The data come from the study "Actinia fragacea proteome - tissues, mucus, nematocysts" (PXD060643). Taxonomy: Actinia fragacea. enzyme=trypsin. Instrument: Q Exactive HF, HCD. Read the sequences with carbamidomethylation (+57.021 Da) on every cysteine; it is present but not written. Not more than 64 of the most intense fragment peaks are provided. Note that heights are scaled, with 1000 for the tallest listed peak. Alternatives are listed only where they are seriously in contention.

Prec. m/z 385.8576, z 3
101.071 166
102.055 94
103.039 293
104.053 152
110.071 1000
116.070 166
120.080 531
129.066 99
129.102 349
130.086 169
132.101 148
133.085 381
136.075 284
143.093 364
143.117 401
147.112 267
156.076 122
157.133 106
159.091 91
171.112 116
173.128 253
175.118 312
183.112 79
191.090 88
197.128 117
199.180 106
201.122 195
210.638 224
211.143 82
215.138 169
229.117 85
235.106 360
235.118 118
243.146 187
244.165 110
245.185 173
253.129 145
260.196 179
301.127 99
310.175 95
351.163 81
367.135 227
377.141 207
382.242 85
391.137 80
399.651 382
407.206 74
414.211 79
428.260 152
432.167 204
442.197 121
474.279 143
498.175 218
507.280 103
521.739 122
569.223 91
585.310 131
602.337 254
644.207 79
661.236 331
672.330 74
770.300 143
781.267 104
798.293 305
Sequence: IDNHMYHIL
ID confidence: high, 90%
PTMs: none; Precursor error: -2.8 ppm; Protein match: Ribosomal protein L19 (LOC116290129, A0A6P8HJW1); Peptide ends: one end was not made by the enzyme; Order taken from the database: H4-Y6
Fragment ions: y1 (132.101) | y2 (245.185) | y3 (382.242) | y6++ (407.206) | y8++ (521.739) | b2 (229.117) | a2 (201.122) | imm. M (104.053) | imm. H (110.071) | imm. Y (136.075)